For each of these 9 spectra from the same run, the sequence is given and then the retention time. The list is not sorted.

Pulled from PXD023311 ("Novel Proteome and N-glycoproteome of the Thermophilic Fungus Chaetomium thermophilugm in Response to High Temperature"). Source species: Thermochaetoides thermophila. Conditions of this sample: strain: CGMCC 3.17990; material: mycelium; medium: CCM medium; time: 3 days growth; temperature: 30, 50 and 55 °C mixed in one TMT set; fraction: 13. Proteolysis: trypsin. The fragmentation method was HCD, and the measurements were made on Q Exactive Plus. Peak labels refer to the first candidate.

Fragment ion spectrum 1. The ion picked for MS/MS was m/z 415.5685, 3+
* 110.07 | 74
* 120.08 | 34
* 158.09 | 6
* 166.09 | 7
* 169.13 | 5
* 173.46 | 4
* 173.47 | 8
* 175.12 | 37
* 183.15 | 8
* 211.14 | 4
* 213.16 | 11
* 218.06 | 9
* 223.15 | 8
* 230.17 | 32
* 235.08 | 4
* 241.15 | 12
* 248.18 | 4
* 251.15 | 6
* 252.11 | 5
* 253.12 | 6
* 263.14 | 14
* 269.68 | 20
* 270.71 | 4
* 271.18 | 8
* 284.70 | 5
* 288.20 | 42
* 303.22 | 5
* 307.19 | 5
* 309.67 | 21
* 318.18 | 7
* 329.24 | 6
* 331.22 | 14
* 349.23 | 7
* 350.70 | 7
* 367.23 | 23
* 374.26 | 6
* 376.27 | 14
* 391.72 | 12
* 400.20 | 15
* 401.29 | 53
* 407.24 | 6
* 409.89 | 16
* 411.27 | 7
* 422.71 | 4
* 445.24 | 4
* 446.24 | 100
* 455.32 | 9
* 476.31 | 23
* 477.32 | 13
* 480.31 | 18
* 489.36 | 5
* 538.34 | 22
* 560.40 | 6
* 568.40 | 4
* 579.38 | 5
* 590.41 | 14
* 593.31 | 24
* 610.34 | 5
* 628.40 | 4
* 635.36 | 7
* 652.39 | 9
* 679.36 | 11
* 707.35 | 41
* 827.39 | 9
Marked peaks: y1 at 175.12; y2 at 288.20; y3 at 401.29; y4 at 538.34; y4^2+ at 269.68; y5 at 652.39; b1 at 331.22; b2 at 446.24; b3 at 593.31; b4 at 707.35; b5^2+ at 422.71; y1-NH3 at 158.09; y2-NH3 at 271.18; y5-NH3 at 635.36; y5-NH3^2+ at 318.18; y6-NH3^2+ at 391.72; b5-NH3 at 827.39; a1 at 303.22; a4 at 679.36; p-NH3^3+ at 409.89; internal-HI-CO at 223.15; internal-HI at 251.15; internal-NH at 252.11; H immonium at 110.07; F immonium at 120.08; intact tag at 230.17
Suggested sequence: [+229.1629]-TN[+0.9840]FNHILR
Confidence: 99%
RT: 20.4 min

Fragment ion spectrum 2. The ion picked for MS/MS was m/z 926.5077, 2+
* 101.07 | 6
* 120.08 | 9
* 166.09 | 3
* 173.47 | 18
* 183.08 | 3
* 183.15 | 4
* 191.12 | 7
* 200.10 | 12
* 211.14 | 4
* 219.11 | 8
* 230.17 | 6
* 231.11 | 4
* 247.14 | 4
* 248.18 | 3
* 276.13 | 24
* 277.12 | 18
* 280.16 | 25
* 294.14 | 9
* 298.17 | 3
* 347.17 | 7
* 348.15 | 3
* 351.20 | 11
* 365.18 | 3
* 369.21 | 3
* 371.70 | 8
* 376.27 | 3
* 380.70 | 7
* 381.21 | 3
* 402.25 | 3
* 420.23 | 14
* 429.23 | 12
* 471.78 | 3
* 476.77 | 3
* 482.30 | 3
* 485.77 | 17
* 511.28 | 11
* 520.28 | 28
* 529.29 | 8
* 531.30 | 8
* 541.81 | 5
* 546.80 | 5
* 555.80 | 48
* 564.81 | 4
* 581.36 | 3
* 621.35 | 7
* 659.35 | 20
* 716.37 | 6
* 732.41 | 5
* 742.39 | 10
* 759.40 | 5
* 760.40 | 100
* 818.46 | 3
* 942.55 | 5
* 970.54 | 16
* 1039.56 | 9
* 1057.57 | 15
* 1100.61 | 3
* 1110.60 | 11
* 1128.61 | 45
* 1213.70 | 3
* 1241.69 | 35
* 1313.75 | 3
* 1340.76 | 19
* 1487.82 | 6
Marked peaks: y1 at 166.09; y2 at 294.14; y3 at 365.18; b2 at 402.25; b3 at 531.30; b4 at 659.35; b5 at 760.40; b7 at 970.54; b8 at 1057.57; b9 at 1128.61; b10 at 1241.69; b11 at 1340.76; b12 at 1487.82; y2-H2O at 276.13; y2-NH3 at 277.12; y3-H2O at 347.17; y3-NH3 at 348.15; b5-H2O at 742.39; b8-H2O at 1039.56; b9-H2O at 1110.60; a5 at 732.41; a7 at 942.55; a9 at 1100.61; a10 at 1213.70; internal-PL-CO at 183.15; internal-FA-CO at 191.12; internal-AQ at 200.10; internal-PL at 211.14; internal-FA at 219.11; internal-VF at 247.14; internal-PLS-H2O at 280.16; internal-PLS at 298.17; internal-PLSA at 369.21; internal-PLSAL at 482.30; internal-PLSALV at 581.36; Q immonium at 101.07; F immonium at 120.08; intact tag at 230.17
Suggested sequence: [+229.1629]-TAEQTPLSALVFAQF
Confidence: 99%
RT: 37.3 min

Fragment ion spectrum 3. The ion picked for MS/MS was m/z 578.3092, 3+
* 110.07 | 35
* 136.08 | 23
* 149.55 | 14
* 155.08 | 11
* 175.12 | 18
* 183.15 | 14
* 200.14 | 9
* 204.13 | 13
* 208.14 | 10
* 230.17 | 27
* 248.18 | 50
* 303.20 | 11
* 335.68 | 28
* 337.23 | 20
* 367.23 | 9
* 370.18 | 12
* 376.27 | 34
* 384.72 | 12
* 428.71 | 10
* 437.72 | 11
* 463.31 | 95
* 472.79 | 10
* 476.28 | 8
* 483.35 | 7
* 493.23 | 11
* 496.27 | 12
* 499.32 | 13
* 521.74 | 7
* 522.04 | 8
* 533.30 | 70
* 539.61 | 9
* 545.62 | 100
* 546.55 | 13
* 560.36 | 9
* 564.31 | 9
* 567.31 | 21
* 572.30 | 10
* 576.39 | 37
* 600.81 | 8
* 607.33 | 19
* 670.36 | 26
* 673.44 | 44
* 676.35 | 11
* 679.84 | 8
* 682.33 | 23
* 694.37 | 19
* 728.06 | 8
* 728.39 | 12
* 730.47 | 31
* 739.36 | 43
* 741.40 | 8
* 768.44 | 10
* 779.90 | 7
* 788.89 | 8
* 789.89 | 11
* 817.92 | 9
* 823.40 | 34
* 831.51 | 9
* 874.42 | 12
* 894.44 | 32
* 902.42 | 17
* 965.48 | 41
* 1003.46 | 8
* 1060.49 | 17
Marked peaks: y1 at 376.27; y2 at 463.31; y3 at 576.39; y4 at 673.44; y4^2+ at 337.23; y5 at 730.47; y6 at 831.51; b1 at 367.23; b2 at 496.27; b3 at 567.31; b4 at 682.33; b5 at 739.36; b5^2+ at 370.18; b6 at 902.42; b7 at 1003.46; b8 at 1060.49; b7-H2O^2+ at 493.23; b8-H2O^2+ at 521.74; a6 at 874.42; internal-GP at 155.08; H immonium at 110.07; Y immonium at 136.08; intact tag at 230.17
Suggested sequence: [+229.1629]-HEAN[+0.9840]GYTGPLSK[+229.1629]
Confidence: 90%
RT: 14.0 min

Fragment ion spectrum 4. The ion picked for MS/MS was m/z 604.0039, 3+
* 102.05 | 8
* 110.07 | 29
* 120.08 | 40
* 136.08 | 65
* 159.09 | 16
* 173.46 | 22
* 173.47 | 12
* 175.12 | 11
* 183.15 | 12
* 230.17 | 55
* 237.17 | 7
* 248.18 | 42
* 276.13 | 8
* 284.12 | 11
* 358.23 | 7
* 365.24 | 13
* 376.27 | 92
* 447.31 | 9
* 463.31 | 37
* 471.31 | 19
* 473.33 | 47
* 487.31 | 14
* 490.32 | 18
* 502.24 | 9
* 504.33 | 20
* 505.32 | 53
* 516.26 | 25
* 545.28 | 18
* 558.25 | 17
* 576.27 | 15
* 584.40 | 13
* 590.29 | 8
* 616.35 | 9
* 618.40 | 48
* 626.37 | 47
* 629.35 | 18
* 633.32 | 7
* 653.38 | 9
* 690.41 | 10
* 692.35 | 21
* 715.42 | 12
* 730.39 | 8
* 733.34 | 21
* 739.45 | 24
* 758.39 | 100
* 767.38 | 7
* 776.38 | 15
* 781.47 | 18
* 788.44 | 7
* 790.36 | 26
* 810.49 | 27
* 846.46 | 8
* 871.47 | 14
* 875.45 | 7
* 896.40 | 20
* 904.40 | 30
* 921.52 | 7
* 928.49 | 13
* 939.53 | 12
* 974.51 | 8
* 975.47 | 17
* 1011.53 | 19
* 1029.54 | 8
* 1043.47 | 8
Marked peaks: y1 at 376.27; y2 at 505.32; y3 at 618.40; y4 at 781.47; y6 at 939.53; b3 at 516.26; b4 at 629.35; b5 at 758.39; b6 at 871.47; b7 at 928.49; b8 at 1029.54; y2-H2O at 487.31; y6-H2O at 921.52; b8-H2O at 1011.53; a5 at 730.39; E immonium at 102.05; Y immonium at 136.08; intact tag at 230.17
Suggested sequence: [+229.1629]-GNDLQ[+0.9840]IGTYLEK[+229.1629]
Confidence: 99%
RT: 27.3 min

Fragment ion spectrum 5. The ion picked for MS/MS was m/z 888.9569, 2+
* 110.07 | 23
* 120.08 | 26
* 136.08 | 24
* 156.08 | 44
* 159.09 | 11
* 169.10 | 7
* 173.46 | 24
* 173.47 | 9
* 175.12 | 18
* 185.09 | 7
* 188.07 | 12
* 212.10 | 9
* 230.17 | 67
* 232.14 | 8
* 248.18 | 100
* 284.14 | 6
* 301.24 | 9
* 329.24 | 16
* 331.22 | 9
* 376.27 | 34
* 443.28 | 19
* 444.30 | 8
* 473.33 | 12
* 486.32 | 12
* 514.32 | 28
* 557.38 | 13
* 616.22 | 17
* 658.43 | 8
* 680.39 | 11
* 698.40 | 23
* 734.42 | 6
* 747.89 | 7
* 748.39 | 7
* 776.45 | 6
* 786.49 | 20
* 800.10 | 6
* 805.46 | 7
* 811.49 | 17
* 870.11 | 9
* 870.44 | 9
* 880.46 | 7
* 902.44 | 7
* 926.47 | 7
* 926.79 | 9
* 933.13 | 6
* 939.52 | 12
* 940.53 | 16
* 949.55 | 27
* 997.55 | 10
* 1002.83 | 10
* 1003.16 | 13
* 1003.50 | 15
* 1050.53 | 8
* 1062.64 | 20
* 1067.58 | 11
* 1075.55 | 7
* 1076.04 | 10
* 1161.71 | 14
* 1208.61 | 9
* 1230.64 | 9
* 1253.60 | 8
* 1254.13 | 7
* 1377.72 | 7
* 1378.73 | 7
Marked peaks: y1 at 156.08; y3 at 284.14; y6 at 616.22; b1 at 331.22; b2 at 444.30; b3 at 557.38; b4 at 658.43; b5 at 786.49; b6 at 949.55; b7 at 1062.64; b8 at 1161.71; H immonium at 110.07; Y immonium at 136.08; intact tag at 230.17
Suggested sequence: [+229.1629]-TILTQYLVGC[+57.0215]DGAH
Confidence: 99%
RT: 29.7 min

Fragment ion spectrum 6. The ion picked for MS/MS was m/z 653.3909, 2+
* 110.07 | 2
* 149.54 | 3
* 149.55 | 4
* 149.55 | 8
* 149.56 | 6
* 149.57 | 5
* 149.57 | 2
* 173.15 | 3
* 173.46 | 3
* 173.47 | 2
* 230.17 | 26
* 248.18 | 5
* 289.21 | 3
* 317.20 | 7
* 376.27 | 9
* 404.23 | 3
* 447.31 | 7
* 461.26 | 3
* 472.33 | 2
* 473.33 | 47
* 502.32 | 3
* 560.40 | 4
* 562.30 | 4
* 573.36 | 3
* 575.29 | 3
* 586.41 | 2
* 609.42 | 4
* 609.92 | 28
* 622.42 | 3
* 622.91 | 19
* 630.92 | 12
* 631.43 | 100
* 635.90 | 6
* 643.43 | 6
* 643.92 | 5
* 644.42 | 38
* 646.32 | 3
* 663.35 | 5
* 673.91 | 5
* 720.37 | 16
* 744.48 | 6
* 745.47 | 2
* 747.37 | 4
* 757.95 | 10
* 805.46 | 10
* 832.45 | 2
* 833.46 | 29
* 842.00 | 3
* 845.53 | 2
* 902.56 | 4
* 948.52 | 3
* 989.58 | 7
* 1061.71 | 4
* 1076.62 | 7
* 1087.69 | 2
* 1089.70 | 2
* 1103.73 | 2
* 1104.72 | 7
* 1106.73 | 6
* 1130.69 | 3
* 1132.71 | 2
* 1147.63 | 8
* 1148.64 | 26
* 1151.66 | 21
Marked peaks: y1 at 376.27; y2 at 473.33; y3 at 586.41; y4 at 643.43; y5 at 744.48; y6 at 845.53; y7 at 902.56; y8 at 989.58; b1 at 317.20; b2 at 404.23; b3 at 461.26; b4 at 562.30; b5 at 663.35; b6 at 720.37; b7 at 833.46; a1 at 289.21; a7 at 805.46; intact tag at 230.17
Suggested sequence: [+229.1629]-SSGTTGLPK[+229.1629]
Confidence: 99%
RT: 13.0 min

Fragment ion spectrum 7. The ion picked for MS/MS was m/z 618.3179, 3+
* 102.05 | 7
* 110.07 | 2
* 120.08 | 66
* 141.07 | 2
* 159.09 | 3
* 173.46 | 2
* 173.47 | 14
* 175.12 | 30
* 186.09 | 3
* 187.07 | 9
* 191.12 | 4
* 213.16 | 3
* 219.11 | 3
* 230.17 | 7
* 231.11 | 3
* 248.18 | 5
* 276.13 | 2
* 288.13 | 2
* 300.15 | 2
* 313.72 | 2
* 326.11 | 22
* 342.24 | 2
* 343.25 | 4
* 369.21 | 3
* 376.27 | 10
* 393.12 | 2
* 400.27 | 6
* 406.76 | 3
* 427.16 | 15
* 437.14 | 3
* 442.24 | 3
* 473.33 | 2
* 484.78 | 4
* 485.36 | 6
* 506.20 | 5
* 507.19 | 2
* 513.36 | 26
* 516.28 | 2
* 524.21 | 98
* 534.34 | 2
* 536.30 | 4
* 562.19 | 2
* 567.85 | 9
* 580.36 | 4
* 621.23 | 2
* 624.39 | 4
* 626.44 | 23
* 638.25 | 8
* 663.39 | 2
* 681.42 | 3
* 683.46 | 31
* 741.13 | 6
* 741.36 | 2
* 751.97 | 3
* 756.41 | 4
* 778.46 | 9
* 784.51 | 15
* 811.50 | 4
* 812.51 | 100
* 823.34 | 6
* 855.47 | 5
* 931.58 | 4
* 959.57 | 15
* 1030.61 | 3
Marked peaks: y1 at 175.12; y2 at 326.11; y3 at 427.16; y4 at 524.21; y5 at 638.25; y8 at 823.34; b1 at 343.25; b2 at 400.27; b3 at 513.36; b4 at 626.44; b5 at 683.46; b6 at 812.51; b7 at 959.57; b8 at 1030.61; y4-H2O at 506.20; y4-NH3 at 507.19; a3 at 485.36; a6 at 784.51; a7 at 931.58; internal-AN at 186.09; internal-GE at 187.07; internal-FA-CO at 191.12; internal-FA at 219.11; internal-FAG at 276.13; internal-LGE at 300.15; E immonium at 102.05; F immonium at 120.08; intact tag at 230.17
Suggested sequence: [+229.1629]-LGILGEFAGGANPTC[+47.9847]R
Confidence: 90%
RT: 33.8 min

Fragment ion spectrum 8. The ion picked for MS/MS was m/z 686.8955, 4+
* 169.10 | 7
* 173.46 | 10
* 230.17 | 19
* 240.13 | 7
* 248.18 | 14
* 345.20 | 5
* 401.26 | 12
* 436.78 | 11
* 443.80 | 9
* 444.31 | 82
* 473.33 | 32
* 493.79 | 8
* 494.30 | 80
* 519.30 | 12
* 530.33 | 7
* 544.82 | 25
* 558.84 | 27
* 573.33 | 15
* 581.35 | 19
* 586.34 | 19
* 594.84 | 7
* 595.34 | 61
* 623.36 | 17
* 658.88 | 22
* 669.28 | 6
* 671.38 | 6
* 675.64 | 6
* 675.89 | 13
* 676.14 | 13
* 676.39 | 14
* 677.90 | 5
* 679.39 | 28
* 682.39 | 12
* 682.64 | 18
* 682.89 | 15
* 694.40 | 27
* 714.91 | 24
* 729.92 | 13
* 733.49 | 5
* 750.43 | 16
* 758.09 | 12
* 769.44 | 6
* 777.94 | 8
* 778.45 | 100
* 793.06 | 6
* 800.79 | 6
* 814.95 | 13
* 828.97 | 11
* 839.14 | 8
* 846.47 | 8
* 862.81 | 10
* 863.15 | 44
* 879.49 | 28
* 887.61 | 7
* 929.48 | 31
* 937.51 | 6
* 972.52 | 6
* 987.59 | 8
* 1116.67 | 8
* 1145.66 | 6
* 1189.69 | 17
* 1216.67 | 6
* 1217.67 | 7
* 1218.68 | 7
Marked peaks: y2 at 473.33; y4 at 887.61; y4^2+ at 444.31; y6^2+ at 530.33; y7 at 1116.67; y7^2+ at 558.84; y8^2+ at 623.36; y9^2+ at 658.88; y10^2+ at 694.40; y11^2+ at 729.92; y12^2+ at 778.45; y12^3+ at 519.30; y13^2+ at 828.97; y14^2+ at 879.49; y16^2+ at 972.52; y18^3+ at 800.79; b1 at 345.20; b3^2+ at 401.26; b4^2+ at 436.78; b5 at 987.59; b5^2+ at 494.30; b6^2+ at 544.82; b7 at 1189.69; b7^2+ at 595.34; b9^2+ at 679.39; b10^2+ at 714.91; b11^2+ at 750.43; b12^2+ at 814.95; b15^2+ at 929.48; b17^3+ at 758.09; y12-H2O^2+ at 769.44; b7-H2O^2+ at 586.34; p-H2O^4+ at 682.39; p-NH3^4+ at 682.64; internal-PA at 169.10; internal-PAA at 240.13; intact tag at 230.17; p-NH3^4+ isotope at 682.89
Suggested sequence: [+229.1629]-DK[+229.1629]VADTTPAAAEGGN[+0.9840]GK[+229.1629]PK[+229.1629]
Confidence: 98%
RT: 12.0 min

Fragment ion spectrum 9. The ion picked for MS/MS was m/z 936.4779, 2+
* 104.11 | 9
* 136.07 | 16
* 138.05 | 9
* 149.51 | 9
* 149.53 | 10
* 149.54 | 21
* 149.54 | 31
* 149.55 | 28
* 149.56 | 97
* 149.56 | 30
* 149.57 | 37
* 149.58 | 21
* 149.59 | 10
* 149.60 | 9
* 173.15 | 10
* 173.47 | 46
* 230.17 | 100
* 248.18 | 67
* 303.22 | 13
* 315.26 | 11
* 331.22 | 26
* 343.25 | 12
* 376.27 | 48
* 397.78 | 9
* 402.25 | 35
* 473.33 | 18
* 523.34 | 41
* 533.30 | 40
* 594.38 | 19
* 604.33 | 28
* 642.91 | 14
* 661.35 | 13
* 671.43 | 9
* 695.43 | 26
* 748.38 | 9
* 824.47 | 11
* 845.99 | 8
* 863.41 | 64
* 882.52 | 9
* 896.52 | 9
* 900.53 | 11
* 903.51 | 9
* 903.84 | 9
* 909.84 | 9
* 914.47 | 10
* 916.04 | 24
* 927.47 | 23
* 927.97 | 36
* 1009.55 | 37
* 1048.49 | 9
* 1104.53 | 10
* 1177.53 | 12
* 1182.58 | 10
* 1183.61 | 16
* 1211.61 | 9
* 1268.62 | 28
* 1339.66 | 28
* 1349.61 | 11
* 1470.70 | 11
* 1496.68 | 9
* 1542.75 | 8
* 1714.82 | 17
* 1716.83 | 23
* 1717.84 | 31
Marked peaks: y1 at 376.27; y2 at 523.34; y3 at 594.38; y4 at 695.43; y5 at 824.47; y7 at 1009.55; y9 at 1211.61; y10 at 1268.62; y11 at 1339.66; y12 at 1470.70; b1 at 331.22; b2 at 402.25; b3 at 533.30; b4 at 604.33; b5 at 661.35; b6 at 748.38; b7 at 863.41; b9 at 1048.49; b10 at 1177.53; b12 at 1349.61; b13 at 1496.68; a1 at 303.22; p-H2O^2+ at 927.47; p-NH3^2+ at 927.97; intact tag at 230.17
Suggested sequence: [+229.1629]-TAMAGSDANETAFK[+229.1629]
Confidence: 99%
RT: 17.6 min